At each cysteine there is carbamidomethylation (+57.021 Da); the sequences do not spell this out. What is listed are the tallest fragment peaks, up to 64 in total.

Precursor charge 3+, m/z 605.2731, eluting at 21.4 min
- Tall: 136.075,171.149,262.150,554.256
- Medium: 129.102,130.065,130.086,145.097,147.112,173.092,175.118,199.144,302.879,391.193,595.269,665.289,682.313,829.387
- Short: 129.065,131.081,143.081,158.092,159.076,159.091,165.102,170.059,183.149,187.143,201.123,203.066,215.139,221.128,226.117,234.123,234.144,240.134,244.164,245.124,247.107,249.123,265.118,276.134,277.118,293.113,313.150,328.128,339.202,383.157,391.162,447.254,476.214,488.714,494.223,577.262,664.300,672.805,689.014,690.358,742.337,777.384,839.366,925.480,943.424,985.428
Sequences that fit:
1. SDKYTFENFQYESR (near certain, 99%)
Molecular formula: C81H112N20O28
Monoisotopic mass: 1812.7955 Da
Error: +1.1 ppm
Bonds covered: 11 of 13
Protein: Myozenin-2 (Myoz2, Q9JJW5)
Protein positions: 65-78
Observed mass: 1812.797 Da
Order not fixed by the main ion series: S1-D2, K3-Y4
Marked peaks: immonium Y at 136.075 | y1-NH3 at 158.092 | y1 at 175.118 | b2 at 203.066 | int. TF-CO at 221.128 | y2-NH3 at 245.124 | int. YT-H2O at 247.107 | int. TF at 249.123 | y2 at 262.150 | int. YT at 265.118 | int. FQ at 276.134 | int. FE at 277.118 | int. YE at 293.113 | b3-H2O at 313.150 | int. FEN at 391.162 | y3 at 391.193 | b4-H2O at 476.214 | b4 at 494.223 | y4 at 554.256 | b5-H2O at 577.262 | b5 at 595.269 | y5-H2O at 664.300 | y5-NH3 at 665.289 | y5 at 682.313 | b6 at 742.337 | y6 at 829.387 | y7 at 943.424 | b8 at 985.428

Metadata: The sample under study is from Mus musculus. Experimental condition: genotype: wild type; treatment: IgG control pull-down. For digestion, trypsin was used. Measured on Q Exactive (HCD).